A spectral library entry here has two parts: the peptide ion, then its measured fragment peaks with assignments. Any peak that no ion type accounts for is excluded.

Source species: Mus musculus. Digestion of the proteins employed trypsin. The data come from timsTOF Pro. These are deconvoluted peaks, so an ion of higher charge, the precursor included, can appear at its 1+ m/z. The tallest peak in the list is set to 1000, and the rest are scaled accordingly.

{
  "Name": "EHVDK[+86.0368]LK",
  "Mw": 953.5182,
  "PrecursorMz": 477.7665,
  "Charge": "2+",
  "Mz": [249.098, 267.109, 366.175, 474.331, 589.356, 677.325, 688.425, 695.339, 808.427, 825.486, 954.527],
  "relInt": [21, 51, 28, 24, 149, 43, 276, 33, 13, 96, 1000],
  "ion": ["b2-H2O", "b2", "b3", "y3", "y4", "b5-H2O", "y5", "b5", "b6", "y6", "parent"]
}
Estimated confidence: fairly confident, 90%

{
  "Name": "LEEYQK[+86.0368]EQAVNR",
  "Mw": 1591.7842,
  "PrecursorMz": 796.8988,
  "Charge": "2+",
  "Mz": [372.179, 388.229, 459.272, 587.321, 663.297, 675.836, 716.363, 877.425, 930.496, 1006.475, 1058.563, 1205.553, 1221.620, 1350.682, 1479.732, 1592.789],
  "relInt": [20, 17, 19, 17, 49, 17, 108, 28, 39, 26, 27, 21, 25, 12, 48, 1000],
  "ion": ["b3", "y3", "y4", "y5", "b5", "y10++", "y6", "b6", "y7", "b7", "y8", "b9", "y9", "y10", "y11", "parent"]
}
Estimated confidence: fairly confident, 90%

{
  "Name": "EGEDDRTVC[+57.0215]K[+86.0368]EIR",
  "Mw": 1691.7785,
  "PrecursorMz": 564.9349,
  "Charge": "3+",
  "Mz": [393.155, 396.200, 417.245, 631.380, 680.341, 744.869, 785.305, 791.407, 884.374, 1044.405, 1147.617, 1258.535, 1262.655, 1377.687, 1489.710, 1506.730, 1563.730, 1692.786],
  "relInt": [40, 13, 38, 85, 11, 12, 130, 239, 155, 16, 51, 45, 42, 96, 25, 26, 56, 1000],
  "ion": ["b7-H2O++", "y5++", "y3", "y4", "y10-H2O++", "y11-H2O++", "b7-H2O", "y5", "b8-H2O", "b9-H2O", "y8", "b10-H2O", "y9", "y10", "y11-NH3", "y11", "y12", "parent"]
}
Estimated confidence: fairly confident, 90%

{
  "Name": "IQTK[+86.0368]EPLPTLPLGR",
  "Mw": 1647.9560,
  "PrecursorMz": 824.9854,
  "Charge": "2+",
  "Mz": [343.196, 442.276, 445.231, 539.315, 555.357, 557.331, 686.371, 695.904, 753.458, 896.504, 963.595, 1092.637, 1207.684, 1407.812, 1648.960],
  "relInt": [14, 166, 21, 22, 19, 56, 320, 16, 255, 82, 489, 91, 25, 151, 1000],
  "ion": ["b3", "y4", "internal TK[+86.0368]E", "b4-H2O", "y5", "b4", "b5", "y12-NH3++", "y7", "b7", "y9", "y10", "b10", "y12", "parent"]
}
Estimated confidence: fairly confident, 90%